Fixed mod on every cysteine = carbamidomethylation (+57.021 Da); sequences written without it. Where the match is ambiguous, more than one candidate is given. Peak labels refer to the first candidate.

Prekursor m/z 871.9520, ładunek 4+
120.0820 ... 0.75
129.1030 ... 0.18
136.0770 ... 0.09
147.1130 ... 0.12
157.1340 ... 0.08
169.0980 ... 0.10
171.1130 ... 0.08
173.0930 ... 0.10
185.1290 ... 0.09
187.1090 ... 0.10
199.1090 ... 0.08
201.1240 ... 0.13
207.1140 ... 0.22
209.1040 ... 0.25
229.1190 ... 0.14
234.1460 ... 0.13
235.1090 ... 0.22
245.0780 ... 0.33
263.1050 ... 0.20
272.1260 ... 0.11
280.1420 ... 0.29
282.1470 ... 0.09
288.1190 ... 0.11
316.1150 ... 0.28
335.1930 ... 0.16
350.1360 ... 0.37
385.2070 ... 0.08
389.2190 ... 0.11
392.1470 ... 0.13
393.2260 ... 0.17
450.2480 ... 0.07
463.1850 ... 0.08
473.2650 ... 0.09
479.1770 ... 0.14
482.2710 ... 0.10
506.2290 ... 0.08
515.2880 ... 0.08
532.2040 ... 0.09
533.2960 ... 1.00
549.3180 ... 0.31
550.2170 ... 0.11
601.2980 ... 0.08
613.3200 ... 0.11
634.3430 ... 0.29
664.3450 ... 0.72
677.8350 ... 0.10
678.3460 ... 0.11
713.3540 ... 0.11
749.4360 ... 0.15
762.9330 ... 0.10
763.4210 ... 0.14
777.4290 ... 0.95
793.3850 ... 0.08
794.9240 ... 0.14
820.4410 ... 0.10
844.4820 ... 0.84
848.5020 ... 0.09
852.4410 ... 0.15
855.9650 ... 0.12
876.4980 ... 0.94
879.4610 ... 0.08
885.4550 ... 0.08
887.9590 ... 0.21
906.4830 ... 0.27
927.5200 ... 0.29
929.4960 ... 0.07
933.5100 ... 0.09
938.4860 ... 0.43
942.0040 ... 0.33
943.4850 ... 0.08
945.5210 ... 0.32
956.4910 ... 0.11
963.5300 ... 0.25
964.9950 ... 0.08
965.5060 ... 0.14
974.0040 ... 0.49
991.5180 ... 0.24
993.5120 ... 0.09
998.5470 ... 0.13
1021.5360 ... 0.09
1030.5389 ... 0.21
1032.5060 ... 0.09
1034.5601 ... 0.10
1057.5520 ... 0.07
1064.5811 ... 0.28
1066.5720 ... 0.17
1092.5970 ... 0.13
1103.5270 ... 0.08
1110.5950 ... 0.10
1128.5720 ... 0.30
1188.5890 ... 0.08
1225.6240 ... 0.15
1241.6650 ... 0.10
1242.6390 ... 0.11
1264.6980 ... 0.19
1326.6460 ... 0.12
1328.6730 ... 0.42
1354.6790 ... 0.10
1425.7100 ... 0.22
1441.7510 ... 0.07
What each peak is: 147.1130: y1, 234.1460: y2, 335.1930: y3, 533.2960: y5, 634.3430: y6, 844.4820: y8, 991.5180: y9, 1128.5720: y10, 1241.6650: y11, 794.9240: y14^2+, 852.4410: y15^2+, 887.9590: y16^2+, 938.4860: y17^2+, 974.0040: y18^2+, 1030.5389: y19^2+, 209.1040: b2, 280.1420: b3, 393.2260: b4, 450.2480: b5, 549.3180: b6, 664.3450: b7, 777.4290: b8, 389.2190: b8^2+, 876.4980: b9, 963.5300: b10, 482.2710: b10^2+, 1110.5950: b11, 1225.6240: b12, 613.3200: b12^2+, 1354.6790: b13, 677.8350: b13^2+, 1425.7100: b14, 713.3540: b14^2+, 129.1030: y1-H2O, 515.2880: y5-H2O, 927.5200: y9-CH4SO, 1064.5811: y10-CH4SO, 1264.6980: y12-CH4SO, 762.9330: y14-CH4SO^2+, 820.4410: y15-CH4SO^2+, 855.9650: y16-CH4SO^2+, 906.4830: y17-CH4SO^2+, 942.0040: y18-CH4SO^2+, 964.9950: y18-H2O^2+, 998.5470: y19-CH4SO^2+, 1021.5360: y19-H2O^2+, 1057.5520: y20-NH3^2+, 945.5210: b10-H2O, 473.2650: b10-H2O^2+, 1092.5970: b11-H2O, 749.4360: a8, 848.5020: a9, 157.1340: internal AI-CO, 169.0980: internal VS-H2O, 171.1130: internal IG, 173.0930: internal AT, 185.1290: internal AI, 187.1090: internal VS, 199.1090: internal TP, 201.1240: internal IS, 207.1140: internal SF-CO, 229.1190: internal DL, 235.1090: internal SF, 245.0780: internal DE, 263.1050: internal FD, 272.1260: internal GVD, 288.1190: internal TAD, 316.1150: internal DEA, 350.1360: internal SFD, 385.2070: internal IGVD, 392.1470: internal FDE, 463.1850: internal FDEA, 479.1770: internal SFDE, 120.0820: imm. F
Top hit: AHAIGVDLVSFDEALATADFISLHM[Oxidation]PLTPTTSK
ID confidence: 99%
Elemental formula: C156H246N38O50S
Monoisotopic mass: 3483.7596 Da
Error: +5.5 ppm
Intensity explained: 86%
Cleavages seen: 27 of 32
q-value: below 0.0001
Taxon: Arabidopsis thaliana
Observed mass: 3483.779 Da
Order taken from the database: A1-H2, F20-S22, P26-L27, P29-T30

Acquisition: The sample under study is from Arabidopsis thaliana. Sample conditions: strain: Col-0; genotype: wild type; material: seedlings (cotyledons); treatment: none (no lincomycin); time: 6 days after sowing; extract: soluble protein fraction. The peptides result from digestion with trypsin. Mass spectrometer used: Q Exactive.